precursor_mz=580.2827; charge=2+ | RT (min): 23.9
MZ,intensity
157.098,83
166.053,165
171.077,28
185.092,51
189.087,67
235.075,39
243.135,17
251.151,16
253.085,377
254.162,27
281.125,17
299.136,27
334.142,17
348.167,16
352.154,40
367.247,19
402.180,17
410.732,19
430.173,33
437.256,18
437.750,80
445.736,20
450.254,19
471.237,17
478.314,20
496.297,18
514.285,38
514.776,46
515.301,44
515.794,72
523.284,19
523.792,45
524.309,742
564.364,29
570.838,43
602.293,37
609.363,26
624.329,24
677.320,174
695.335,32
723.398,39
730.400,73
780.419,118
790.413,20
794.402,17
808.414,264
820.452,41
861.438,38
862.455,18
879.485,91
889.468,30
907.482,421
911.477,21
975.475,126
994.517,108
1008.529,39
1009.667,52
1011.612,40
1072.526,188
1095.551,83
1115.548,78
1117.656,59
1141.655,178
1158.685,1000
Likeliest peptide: SPNMKHIVSM(ox) (prob. 99%)
PTMs: oxidation on M10; Elemental formula: C48H82N14O15S2; Theoretical neutral mass: 1158.5526 Da; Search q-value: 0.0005; From protein: WD repeat-containing protein 62 (WDR62, O43379); Position in protein: 164-173; Organism: Homo sapiens; Neutral mass: 1158.551 Da; Order taken from the database: none
Ions assigned: 166.053 = y1 | 253.085 = y2 | 352.154 = y3 | 602.293 = y5 | 730.400 = y6 | 861.438 = y7 | 975.475 = y8 | 1072.526 = y9 | 185.092 = b2 | 299.136 = b3 | 430.173 = b4 | 695.335 = b6 | 348.167 = b6 2+ | 808.414 = b7 | 907.482 = b8 | 994.517 = b9 | 189.087 = y2-CH4SO | 235.075 = y2-H2O | 334.142 = y3-H2O | 911.477 = y8-CH4SO | 1008.529 = y9-CH4SO | 281.125 = b3-H2O | 677.320 = b6-H2O | 790.413 = b7-H2O | 889.468 = b8-H2O | 445.736 = b8-NH3 2+ | 157.098 = a2 | 402.180 = a4 | 780.419 = a7 | 879.485 = a8 | 251.151 = HI internal | 471.237 = PNMK internal | 478.314 = KHIV internal

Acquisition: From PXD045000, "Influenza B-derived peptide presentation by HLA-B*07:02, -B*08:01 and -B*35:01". Sample from Homo sapiens. Cryomilled cell lysis, HLA-I immunoaffinity purification with W6/32, acid elution, RP-HPLC fractionation pooled into 9 pools, iRT peptides spiked; DDA LC-MS/MS on Q Exactive Plus. Conditions of this sample: strain: C1R.B*07:02; material: B-lymphoblastoid cells; genotype: transfected with HLA-B*07:02; treatment: uninfected; extract: HLA class I peptides immunopurified with W6/32 antibody; fraction: pool 5. Data were acquired on peptides that had not been treated with a protease.